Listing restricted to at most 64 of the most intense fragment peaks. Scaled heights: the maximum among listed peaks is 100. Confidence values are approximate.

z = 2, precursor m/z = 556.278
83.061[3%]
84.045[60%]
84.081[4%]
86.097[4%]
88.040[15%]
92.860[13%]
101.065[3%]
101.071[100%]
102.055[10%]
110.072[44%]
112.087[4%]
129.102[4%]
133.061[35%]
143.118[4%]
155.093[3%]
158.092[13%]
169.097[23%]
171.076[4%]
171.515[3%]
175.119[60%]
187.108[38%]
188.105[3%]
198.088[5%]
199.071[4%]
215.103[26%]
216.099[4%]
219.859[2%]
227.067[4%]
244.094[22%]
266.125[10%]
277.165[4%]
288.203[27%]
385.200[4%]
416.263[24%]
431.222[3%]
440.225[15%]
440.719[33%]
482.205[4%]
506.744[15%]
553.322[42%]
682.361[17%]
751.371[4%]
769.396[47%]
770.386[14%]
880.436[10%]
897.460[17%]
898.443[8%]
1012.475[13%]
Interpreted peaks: imm. E-H2O (84.045); imm. L/I (86.097); imm. D (88.040); imm. Q (101.071); imm. E (102.055); imm. H (110.072); imm. R-NH3 (112.087); y1-NH3 (158.092); y1 (175.119); a2 (187.108); int. QS-CO (188.105); int. QS-H2O (198.088); b2 (215.103); int. QS (216.099); int. DQ (244.094); int. HQ (266.125); y4^2+ (277.165); y2 (288.203); y6^2+ (385.200); y3 (416.263); y7-H2O^2+ (440.225); y7-NH3^2+ (440.719); y8^2+ (506.744); y4 (553.322); y5 (682.361); y6 (769.396); y7-NH3 (880.436); y7 (897.460); y8 (1012.475)
Candidate: VDQSEHQIR (confidence 99%)
Mods: none
Calculated monoisotopic mass: 1110.5418 Da
Matched intensity: 83%
Protein: DUF1476 domain-containing protein (LMG27198_33280, A0A9W6GWQ6)
Observed mass: 1110.541 Da
Termini: one end was not made by the enzyme
Stretches of unproven order: none

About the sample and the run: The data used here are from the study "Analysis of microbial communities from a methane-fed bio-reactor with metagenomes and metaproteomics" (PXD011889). Sample conditions: organism: bioreactor microbial community (Methylocystis, Pseudoxanthomonas, Meiothermus); treatment: methane with selenate as electron acceptor. The protein sample was treated with trypsin for digestion. Instrument: Q Exactive Plus (fragmentation by HCD).